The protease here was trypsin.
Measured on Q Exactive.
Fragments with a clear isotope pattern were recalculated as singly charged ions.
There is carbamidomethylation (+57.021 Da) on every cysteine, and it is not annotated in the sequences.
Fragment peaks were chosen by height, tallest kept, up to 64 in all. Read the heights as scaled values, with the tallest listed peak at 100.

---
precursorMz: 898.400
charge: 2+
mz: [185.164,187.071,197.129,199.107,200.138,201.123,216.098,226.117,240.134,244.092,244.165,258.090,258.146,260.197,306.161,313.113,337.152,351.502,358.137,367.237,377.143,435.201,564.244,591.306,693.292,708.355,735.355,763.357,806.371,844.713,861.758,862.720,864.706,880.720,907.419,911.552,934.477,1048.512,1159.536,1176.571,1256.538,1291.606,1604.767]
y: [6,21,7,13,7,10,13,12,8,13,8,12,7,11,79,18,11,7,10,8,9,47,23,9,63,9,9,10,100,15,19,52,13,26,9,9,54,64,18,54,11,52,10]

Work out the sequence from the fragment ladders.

The precursor m/z of 898.400 at charge 2+ translates to a neutral mass of 1794.785 Da.

In the y series, reading runs from the C-terminus and begins at water plus a proton (19.018):
y2 306.161: +287.143 = possibly M + R, or T + W (order not shown)
y3 435.201: +129.040 = E
y4 564.244: +129.043 = E
y5 693.292: +129.048 = E
y6 806.371: +113.079 = L/I
y7 934.477: +128.106 = K
y8 1048.512: +114.035 = N
y9 1176.571: +128.059 = Q
y10 1291.606: +115.035 = D
The gap from the last y ion to the whole peptide (MH+) is 504.19, which corresponds to a stretch that the mass alone does not identify

b series, N-terminal residue first, counted from a proton (1.007):
b ion 187.071: +186.064 = possibly W, or A + D, or E + G (order not shown)
b ion 244.092: +57.021 = G
b ion 358.137: +114.045 = N

From b 358.137, y 1291.606 and the neutral mass: 147.06 = F

That gives <gap 186.064>GNFDQNKLEEE<gap 287.143>; these steps do not settle the rest. L stands for leucine or isoleucine, which have the same mass.

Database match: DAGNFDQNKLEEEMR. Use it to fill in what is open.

DA weighs 186.064, for the gap of 186.064.
MR weighs 287.142, for the gap of 287.143.
Its calculated mass is 1794.784 Da, and the precursor gives 1794.785.

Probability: 0.99
Interpreted peaks:
y2: 306.161
y3: 435.201
y4: 564.244
y5: 693.292
y6: 806.371
y7: 934.477
y8: 1048.512
y9: 1176.571
y10: 1291.606
b2: 187.071
b3: 244.092
b4: 358.137
y9-NH3: 1159.536
a3: 216.098
internal NFD: 377.143